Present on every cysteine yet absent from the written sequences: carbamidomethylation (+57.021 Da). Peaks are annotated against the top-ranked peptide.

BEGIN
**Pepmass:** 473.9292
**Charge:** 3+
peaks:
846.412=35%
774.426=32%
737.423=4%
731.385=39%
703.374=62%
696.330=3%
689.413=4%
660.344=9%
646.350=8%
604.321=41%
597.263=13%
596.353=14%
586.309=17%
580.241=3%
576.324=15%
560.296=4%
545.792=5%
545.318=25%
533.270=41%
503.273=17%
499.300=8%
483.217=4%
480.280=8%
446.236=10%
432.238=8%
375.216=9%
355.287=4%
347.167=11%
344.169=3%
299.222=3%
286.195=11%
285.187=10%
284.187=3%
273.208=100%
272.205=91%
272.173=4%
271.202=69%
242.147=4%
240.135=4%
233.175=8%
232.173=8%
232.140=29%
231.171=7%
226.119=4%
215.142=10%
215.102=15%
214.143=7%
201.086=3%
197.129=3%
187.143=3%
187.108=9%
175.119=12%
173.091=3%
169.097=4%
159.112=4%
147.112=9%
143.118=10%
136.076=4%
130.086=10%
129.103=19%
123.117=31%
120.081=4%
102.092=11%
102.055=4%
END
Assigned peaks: 175.119 [y1 +R], 232.140 [y2 +G], 347.167 [y3 +D], 446.236 [y4 +V], 533.270 [y5 +S], 646.350 [y6 +I], 703.374 [y7 +G], 375.216 [b3 +RFA], 503.273 [b4 +Q], 604.321 [b5 +T], 774.426 [b7 +IG], 586.309 [b5-H2O], 576.324 [a5], 120.081 [imm. F]
Assignment: RFAQTIGISVDGR 99%
Molecular formula: C61H102N20O19; Theoretical neutral mass: 1418.7630 Da; Error: +1.9 ppm; Share of listed intensity explained: 31%; Bond coverage: 10 of 12; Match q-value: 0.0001; Source protein: 60S ribosomal protein L13 (BJF96_g9689, A0A2J8E699); Organism: Verticillium dahliae; Measured neutral mass: 1418.766 Da; Residues whose order the peaks leave open: R1-A3

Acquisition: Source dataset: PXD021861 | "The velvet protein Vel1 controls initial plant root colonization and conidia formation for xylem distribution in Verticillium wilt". organism=Verticillium dahliae JR2. The sample: strain: JR2; material: mycelium; medium: potato dextrose medium; time: 72 h growth; extract: GFP-Trap affinity pull-down. Proteolytic enzyme: trypsin. Instrument used: Q Exactive HF. The peak lists were processed by MaxQuant, which moves fragments of known charge to their 1+ m/z.